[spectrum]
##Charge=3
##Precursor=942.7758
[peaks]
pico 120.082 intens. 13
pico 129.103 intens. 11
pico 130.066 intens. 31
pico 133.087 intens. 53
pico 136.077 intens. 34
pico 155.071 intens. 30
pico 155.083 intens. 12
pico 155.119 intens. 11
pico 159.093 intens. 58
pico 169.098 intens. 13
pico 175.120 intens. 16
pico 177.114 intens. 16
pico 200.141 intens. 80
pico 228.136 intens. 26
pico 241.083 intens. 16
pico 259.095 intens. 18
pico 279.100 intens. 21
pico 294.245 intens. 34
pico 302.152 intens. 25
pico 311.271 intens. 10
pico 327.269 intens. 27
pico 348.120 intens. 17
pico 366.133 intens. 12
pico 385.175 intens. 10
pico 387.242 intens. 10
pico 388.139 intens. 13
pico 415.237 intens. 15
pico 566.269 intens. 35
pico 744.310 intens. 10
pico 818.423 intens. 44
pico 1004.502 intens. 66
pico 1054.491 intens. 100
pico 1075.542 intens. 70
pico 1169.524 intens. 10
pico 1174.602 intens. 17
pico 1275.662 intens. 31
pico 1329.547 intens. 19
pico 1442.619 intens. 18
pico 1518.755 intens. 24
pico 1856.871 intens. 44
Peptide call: [+57.0215]-GIEEEEILPGFILC[+57.0215]DPNNLC[+57.0215]HSGR (prob. 0.30)
Fragment annotation: 1054.491 (y9) | 200.141 (a2) | 1856.871 (y16) | 228.136 (b2) | 302.152 (y3-NH3) | 1329.547 (y11) | 1442.619 (y12) | 175.120 (y1) | 415.237 (internal LPGF) | 120.082 (immonium F) | 388.139 (internal EEE) | 1169.524 (y10) | 744.310 (b6)

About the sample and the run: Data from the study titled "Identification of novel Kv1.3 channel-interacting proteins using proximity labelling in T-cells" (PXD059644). Source species: Homo sapiens. The sample: strain: Jurkat clone E6-1; material: cells; medium: RPMI-1640 with 10% FBS. Digestion: trypsin. The data come from Q Exactive. Multiply charged fragments may be listed at their singly charged m/z, since the data were charge-deconvoluted.